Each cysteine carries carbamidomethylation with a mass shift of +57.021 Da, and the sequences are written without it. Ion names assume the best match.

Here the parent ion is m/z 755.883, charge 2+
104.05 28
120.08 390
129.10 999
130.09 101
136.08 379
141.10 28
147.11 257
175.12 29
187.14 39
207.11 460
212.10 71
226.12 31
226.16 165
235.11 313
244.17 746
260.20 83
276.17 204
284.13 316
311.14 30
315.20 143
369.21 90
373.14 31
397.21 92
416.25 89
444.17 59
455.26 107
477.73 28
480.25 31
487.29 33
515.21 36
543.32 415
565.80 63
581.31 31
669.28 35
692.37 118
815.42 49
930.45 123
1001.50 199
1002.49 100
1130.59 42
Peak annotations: 147.11 is y1, 244.17 is y2, 315.20 is y3, 416.25 is y4, 487.29 is y5, 815.42 is y8, 930.45 is y9, 1001.50 is y10, 235.11 is b2, 581.31 is b5, 129.10 is y1-H2O, 130.09 is y1-NH3, 226.16 is y2-H2O, 207.11 is a2, 276.17 is int(FK), 373.14 is int(DEQ), 444.17 is int(ADEQ), 120.08 is imm F, 136.08 is imm Y
Likeliest peptide: AYFKADEQAATAPK - near certain
PTMs: none | Molecular formula: C68H103N17O22 | Calculated mass: 1509.7464 Da | Share of listed intensity explained: 72% | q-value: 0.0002 | Measured neutral mass: 1509.751 Da | Order not shown by the fragments: A1-Y2, F3-K4, E7-A9

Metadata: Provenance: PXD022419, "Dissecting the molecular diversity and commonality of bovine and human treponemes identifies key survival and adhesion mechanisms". Sample conditions: organism: Treponema sp. T19; material: cell pellet. The digesting enzyme was trypsin. Source instrument: Q Exactive.